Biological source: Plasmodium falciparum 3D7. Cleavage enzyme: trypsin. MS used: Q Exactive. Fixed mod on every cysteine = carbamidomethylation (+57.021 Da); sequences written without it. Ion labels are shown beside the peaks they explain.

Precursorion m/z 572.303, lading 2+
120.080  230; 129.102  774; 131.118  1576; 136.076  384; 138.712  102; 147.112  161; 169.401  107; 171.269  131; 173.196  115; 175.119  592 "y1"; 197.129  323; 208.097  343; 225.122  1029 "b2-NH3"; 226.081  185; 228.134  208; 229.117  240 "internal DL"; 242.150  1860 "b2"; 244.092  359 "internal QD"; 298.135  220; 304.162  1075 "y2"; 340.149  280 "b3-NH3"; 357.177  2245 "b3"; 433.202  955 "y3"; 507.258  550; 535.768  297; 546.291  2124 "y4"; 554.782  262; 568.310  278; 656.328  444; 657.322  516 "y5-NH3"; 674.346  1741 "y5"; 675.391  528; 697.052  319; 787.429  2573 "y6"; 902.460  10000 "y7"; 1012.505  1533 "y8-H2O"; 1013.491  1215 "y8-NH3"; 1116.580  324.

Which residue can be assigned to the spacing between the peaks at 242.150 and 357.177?
The interval measures 115.027 and matches aspartate (D), residue mass 115.027.

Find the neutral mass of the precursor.
1142.591 Da, found by subtracting 1.00728 from the m/z and multiplying the difference by 2.

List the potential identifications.
LQDLQLEER
Estimated probability: 0.99